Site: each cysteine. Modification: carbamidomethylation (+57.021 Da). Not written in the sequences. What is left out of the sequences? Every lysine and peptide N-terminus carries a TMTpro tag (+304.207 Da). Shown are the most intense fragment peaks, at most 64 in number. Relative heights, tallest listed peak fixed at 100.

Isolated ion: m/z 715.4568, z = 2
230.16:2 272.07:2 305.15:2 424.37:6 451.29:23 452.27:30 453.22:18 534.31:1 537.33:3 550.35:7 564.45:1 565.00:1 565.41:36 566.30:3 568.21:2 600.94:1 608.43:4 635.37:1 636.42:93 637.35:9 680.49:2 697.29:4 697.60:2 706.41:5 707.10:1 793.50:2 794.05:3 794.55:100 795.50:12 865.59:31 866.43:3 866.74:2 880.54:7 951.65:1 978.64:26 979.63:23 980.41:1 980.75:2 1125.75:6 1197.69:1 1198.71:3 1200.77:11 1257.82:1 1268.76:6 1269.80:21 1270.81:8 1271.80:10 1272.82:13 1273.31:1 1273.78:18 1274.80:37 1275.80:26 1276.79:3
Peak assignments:
mz,ion
451.29,y1
550.35,y2
794.55,y4
865.59,y5
978.64,y6
452.27,b1
565.41,b2
636.42,b3
880.54,b5
979.63,b6
424.37,a1
537.33,a2
608.43,a3
706.41,precursor-H2O 2+
566.30,b2 isotope
637.35,b3 isotope
795.50,y4 isotope
866.43,y5 isotope
Putative peptide: FLAPFVK (99%)
Modifications: only the fixed ones; Theoretical neutral mass: 1428.8990 Da; Error: +0.0 ppm; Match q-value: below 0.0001; From protein: Aldo-keto reductase (KY5_2459c, A0A291Q7M1); Position in protein: 84-90; Measured neutral mass: 1428.899 Da

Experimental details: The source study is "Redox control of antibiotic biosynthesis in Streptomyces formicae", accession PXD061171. Species of origin: Streptomyces formicae. Experimental condition: material: whole-cell biomass; medium: SFM agar; time: 5 days growth. Proteolysis: trypsin. Spectra were acquired by CID fragmentation; the instrument was Orbitrap Eclipse. Fragments were measured at unit resolution, so match them within 0.5 m/z.